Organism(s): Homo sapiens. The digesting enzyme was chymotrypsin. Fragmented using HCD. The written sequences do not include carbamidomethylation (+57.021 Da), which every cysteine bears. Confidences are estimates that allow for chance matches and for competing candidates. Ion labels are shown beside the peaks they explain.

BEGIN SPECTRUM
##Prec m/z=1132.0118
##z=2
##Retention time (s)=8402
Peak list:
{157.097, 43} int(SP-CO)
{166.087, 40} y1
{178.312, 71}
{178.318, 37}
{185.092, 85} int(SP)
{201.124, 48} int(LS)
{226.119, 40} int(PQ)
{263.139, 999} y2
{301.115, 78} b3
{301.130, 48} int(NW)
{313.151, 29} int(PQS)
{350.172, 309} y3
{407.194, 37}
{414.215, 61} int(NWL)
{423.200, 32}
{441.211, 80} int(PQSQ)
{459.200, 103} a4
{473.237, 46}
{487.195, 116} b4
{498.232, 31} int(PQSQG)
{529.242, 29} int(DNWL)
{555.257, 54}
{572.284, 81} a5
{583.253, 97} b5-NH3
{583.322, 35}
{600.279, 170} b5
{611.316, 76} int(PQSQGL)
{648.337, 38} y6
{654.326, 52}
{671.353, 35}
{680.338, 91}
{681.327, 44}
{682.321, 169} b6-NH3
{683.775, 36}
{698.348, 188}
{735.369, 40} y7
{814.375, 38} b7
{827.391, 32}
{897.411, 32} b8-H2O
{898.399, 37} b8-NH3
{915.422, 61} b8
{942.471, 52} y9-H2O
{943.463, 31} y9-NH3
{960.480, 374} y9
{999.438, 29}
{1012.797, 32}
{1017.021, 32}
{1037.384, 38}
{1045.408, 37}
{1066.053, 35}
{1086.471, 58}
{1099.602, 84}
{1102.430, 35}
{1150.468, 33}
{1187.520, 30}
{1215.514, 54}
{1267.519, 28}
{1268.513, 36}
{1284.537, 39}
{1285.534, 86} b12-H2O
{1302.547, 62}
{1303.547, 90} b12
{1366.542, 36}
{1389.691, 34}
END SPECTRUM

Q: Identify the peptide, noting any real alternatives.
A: ADNWLVDTGDSEPQSQGLSPF
Match probability: 99%
Could also be: -

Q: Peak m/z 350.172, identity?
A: The m/z 350.172 peak is y3, meaning the last 3 residues (SPF), charge 1+.

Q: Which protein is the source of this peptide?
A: Dipeptidase 1 (DPEP1, P16444), residues 175 to 195.

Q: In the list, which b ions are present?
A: b3, b4, b5, b7, b8 and b12.